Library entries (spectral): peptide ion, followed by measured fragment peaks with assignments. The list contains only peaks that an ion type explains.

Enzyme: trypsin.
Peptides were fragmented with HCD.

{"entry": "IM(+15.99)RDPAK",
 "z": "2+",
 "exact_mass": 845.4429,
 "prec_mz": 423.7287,
 "mz": [84.0803, 86.0959, 129.1015, 130.0856, 141.1016, 147.1122, 169.0964, 197.1280, 200.1387, 218.1492, 266.6307, 272.1354, 297.1917, 315.1595, 315.2021, 353.2281, 367.1855, 391.7293, 415.2192, 419.1700, 468.2556, 515.2296, 532.2540, 565.3101, 586.3304, 629.3090, 636.3456, 669.3665, 672.3495, 700.3428, 716.3318, 733.3633],
 "intensity": [197, 189, 406, 319, 63, 761, 134, 35, 38, 257, 142, 34, 44, 65, 1000, 45, 42, 353, 31, 35, 995, 38, 665, 39, 42, 34, 276, 140, 102, 159, 37, 60],
 "annotation": ["imm. K-NH3", "imm. L/I", "y1-H2O", "y1-NH3", "int. PA-CO", "y1", "int. PA", "b2-CH4SO", "y2-H2O", "y2", "b4(2+)", "int. RD", "y3-H2O", "b5(2+)", "y3", "b3-CH4SO", "y6(2+)", "prec-CH4SO(2+)", "prec-NH3(2+)", "int. M(+15.99)RD", "b4-CH4SO", "b4-NH3", "b4", "b5-CH4SO", "y5", "b5", "b6-CH4SO", "y6-CH4SO", "a6", "b6", "y6-NH3", "y6"]}
Confidence: 0.99

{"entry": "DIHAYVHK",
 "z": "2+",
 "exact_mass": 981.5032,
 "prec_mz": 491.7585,
 "mz": [84.0803, 86.0964, 101.1074, 110.0707, 129.1016, 130.0857, 136.0751, 147.1123, 201.1227, 209.1031, 229.1159, 251.1494, 266.1619, 284.1713, 322.1874, 348.1675, 366.1773, 372.1640, 377.7033, 383.2374, 434.2455, 437.2159, 471.2358, 482.7520, 546.3029, 600.2784, 617.3402, 699.3462, 754.3992],
 "intensity": [179, 79, 45, 582, 356, 158, 82, 395, 451, 90, 44, 64, 113, 217, 55, 113, 429, 98, 1000, 75, 84, 150, 228, 132, 174, 172, 443, 267, 213],
 "annotation": ["imm. K-NH3", "imm. L/I", "imm. K", "imm. H", "y1-H2O", "y1-NH3", "imm. Y", "y1", "a2", "int. HA", "b2", "int. IH", "y2-H2O", "y2", "int. IHA", "b3-H2O", "b3", "int. HAY", "y6(2+)", "y3", "y7(2+)", "b4", "int. HAYV", "prec-H2O(2+)", "y4", "b5", "y5", "b6", "y6"]}
Confidence: 0.99